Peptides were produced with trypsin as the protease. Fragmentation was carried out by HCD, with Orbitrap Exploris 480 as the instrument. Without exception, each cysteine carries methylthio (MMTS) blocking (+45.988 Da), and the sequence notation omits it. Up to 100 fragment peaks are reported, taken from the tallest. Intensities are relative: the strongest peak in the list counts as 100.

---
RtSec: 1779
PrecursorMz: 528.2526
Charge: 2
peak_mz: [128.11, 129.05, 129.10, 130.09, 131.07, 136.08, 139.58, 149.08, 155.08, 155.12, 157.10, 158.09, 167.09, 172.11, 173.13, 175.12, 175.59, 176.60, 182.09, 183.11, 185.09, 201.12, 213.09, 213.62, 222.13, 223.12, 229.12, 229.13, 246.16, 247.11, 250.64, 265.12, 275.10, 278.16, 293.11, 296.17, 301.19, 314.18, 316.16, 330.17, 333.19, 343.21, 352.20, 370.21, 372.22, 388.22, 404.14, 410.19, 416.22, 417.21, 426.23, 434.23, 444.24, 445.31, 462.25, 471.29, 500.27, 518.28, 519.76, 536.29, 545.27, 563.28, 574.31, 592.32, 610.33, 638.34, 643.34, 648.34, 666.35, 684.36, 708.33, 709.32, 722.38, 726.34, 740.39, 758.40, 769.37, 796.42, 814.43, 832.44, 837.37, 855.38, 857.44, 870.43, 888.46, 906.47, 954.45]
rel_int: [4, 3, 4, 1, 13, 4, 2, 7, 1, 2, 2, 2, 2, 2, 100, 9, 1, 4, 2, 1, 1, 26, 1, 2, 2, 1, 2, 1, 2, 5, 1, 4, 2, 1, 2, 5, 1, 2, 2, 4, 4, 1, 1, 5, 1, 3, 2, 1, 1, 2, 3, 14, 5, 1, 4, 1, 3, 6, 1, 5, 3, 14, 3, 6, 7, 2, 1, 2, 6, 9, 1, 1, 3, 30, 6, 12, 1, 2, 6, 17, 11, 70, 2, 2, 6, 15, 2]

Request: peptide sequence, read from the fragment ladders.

A precursor at m/z 528.2526 with charge 2+ means a neutral mass of 1054.491 Da.

Stepping through the y ions from the C-terminus, beginning from water plus a proton (19.018):
y1 175.12: +156.10 = R
y2 246.16: +71.04 = A
y3 333.19: +87.03 = S
y4 434.23: +101.04 = T
y5 563.28: +129.05 = E
y6 726.34: +163.06 = Y
y7 855.38: +129.04 = E
y8 954.45: +99.07 = V
Difference between MH+ and the last y ion: 101.05 = T

The b ladder begins at 1.007 (a proton) and is read from the N-terminus:
b2 201.12: +200.11 = a gap that could be L/I + S, or T + V
b3 330.17: +129.05 = E

TVEYETSAR is the matched peptide, and its calculated mass is 1054.493 Da.

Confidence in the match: 99%
Interpreted peaks: 136.08 = imm(Y), 158.09 = y1-NH3, 173.13 = a2, 175.12 = y1, 183.11 = b2-H2O, 201.12 = b2, 229.12 = VE internal, 229.13 = y2-NH3, 246.16 = y2, 265.12 = EY-CO internal, 275.10 = EY-H2O internal, 293.11 = EY internal, 316.16 = y3-NH3, 330.17 = b3, 333.19 = y3, 416.22 = y4-H2O, 417.21 = y4-NH3, 434.23 = y4, 545.27 = y5-H2O, 563.28 = y5, 708.33 = y6-H2O, 709.32 = y6-NH3, 726.34 = y6, 837.37 = y7-H2O, 855.38 = y7, 954.45 = y8